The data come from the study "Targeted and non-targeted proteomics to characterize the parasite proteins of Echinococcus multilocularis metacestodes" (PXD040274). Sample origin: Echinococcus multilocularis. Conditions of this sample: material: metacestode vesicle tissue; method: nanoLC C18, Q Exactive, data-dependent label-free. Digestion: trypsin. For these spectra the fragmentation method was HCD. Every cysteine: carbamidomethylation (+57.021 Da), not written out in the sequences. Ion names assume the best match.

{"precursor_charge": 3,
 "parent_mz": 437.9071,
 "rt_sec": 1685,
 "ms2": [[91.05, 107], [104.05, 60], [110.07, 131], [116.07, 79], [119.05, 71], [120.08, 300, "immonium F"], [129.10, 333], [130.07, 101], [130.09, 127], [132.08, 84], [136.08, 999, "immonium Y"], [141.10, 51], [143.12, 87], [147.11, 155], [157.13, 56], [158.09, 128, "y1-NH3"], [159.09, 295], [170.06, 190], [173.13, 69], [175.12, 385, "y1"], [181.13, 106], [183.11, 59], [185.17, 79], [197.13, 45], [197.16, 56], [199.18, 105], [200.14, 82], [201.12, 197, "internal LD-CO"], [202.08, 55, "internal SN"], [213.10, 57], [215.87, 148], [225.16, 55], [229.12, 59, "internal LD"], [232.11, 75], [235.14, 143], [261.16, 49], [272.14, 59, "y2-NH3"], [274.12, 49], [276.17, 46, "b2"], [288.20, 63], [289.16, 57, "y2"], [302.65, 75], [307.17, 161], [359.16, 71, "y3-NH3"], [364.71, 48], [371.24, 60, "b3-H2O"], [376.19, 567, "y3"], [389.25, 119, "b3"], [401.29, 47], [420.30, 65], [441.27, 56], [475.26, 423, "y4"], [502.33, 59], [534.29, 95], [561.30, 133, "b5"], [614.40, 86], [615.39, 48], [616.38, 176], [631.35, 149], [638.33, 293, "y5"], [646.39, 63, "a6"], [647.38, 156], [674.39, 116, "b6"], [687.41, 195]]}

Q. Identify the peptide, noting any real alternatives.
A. KFLDGIYVSNR (99%)

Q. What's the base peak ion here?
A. The identity of the m/z 136.08 peak is immonium Y: the immonium ion of tyrosine.